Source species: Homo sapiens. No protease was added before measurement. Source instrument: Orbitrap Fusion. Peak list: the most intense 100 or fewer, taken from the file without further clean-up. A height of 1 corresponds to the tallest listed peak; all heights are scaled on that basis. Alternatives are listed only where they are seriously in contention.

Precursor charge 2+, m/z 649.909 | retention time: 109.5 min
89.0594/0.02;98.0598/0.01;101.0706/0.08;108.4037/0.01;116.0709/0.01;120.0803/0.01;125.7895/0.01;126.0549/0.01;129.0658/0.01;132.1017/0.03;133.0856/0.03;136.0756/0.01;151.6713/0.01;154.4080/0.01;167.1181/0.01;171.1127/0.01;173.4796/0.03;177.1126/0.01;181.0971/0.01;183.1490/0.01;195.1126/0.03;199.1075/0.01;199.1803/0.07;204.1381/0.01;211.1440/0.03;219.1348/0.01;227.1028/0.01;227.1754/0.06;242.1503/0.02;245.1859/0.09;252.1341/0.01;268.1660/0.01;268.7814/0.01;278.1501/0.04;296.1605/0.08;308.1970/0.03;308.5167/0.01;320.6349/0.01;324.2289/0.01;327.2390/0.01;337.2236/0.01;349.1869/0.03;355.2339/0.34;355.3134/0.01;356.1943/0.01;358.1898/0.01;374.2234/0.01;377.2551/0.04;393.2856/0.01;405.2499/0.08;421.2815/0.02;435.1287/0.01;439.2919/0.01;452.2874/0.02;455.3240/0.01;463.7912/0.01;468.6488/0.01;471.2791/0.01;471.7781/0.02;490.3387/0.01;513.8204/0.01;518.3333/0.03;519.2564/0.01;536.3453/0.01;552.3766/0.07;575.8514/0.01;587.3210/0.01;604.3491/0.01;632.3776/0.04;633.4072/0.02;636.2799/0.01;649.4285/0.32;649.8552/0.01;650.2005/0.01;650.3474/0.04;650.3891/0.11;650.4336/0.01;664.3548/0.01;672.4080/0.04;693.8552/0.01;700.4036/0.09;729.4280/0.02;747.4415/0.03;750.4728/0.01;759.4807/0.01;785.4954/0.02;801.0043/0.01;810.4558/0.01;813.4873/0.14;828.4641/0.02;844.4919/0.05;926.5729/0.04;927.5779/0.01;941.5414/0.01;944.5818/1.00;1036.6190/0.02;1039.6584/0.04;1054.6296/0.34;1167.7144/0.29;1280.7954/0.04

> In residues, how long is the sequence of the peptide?
12 residues long.

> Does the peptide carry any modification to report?
No, none to report.

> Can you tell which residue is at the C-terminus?
Leucine or isoleucine (L/I).

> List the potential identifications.
LLQPPTPPPLLL (secure, 99%)

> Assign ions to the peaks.
ion	m/z
y(1)	132.1017
y(2)	245.1859
y(4)	455.3240
y(5)	552.3766
y(7)	750.4728
y(9)	944.5818
b(2)	227.1754
b(3)	355.2339
b(4)	452.2874
b(7)	747.4415
b(8)	844.4919
b(9)	941.5414
b(10)	1054.6296
b(11)	1167.7144
y(9)-H2O	926.5729
b(3)-H2O	337.2236
b(6)-H2O	632.3776
b(7)-H2O	729.4280
b(10)-H2O	1036.6190
a(2)	199.1803
a(3)	327.2390
int. PP-CO	167.1181
int. PT-CO	171.1127
int. PT-H2O	181.0971
int. PL-CO	183.1490
int. PP	195.1126
int. PT	199.1075
int. PL	211.1440
int. LQ	242.1503
int. PPT-H2O	278.1501
int. PPT	296.1605
int. PPL	308.1970
int. PLL	324.2289
int. PPPL	405.2499
int. PPLL	421.2815
int. PPPLL	518.3333
int. PPTPPP	587.3210
imm(Q)	101.0706
y(9)-H2O 13C	927.5779

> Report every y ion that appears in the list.
y1, y2, y4, y5, y7 and y9.

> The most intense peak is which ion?
At m/z 944.5818: y(9), corresponding to the last 9 residues (PPTPPPLLL), charge 1+.

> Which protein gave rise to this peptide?
Nectin-3 (NECTIN3, Q9NQS3), residues 30 to 41.